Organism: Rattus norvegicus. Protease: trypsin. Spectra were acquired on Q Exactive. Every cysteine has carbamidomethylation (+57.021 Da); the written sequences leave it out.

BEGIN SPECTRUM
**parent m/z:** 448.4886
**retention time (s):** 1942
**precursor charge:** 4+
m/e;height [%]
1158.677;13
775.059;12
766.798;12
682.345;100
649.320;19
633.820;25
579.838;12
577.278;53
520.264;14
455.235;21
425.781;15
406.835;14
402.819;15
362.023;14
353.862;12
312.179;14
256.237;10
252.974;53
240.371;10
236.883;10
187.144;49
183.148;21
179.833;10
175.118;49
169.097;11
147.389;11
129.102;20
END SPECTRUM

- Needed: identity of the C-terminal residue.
  R, arginine.

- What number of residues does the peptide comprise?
  15 amino acid residues.

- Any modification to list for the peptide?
  No modifications to list.

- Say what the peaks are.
  y(1)+	175.12
y(2)+	312.18
y(5)+	649.32
y(8)++	520.26
y(9)++	577.28
y(10)++	633.82
y(11)++	682.35
y(11)+++	455.24

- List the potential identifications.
  VNTLPLNFDKAEHHR
Confidence: 99%
Close rivals: -

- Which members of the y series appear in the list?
  y1, y2, y5, y8, y9, y10 and y11.

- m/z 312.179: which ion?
  The identity of the m/z 312.179 peak is y(2)+: the last 2 residues (HR), charge 1+.

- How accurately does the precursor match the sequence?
  The calculated m/z equals 448.4879; accordingly, the error equals +1.6 ppm.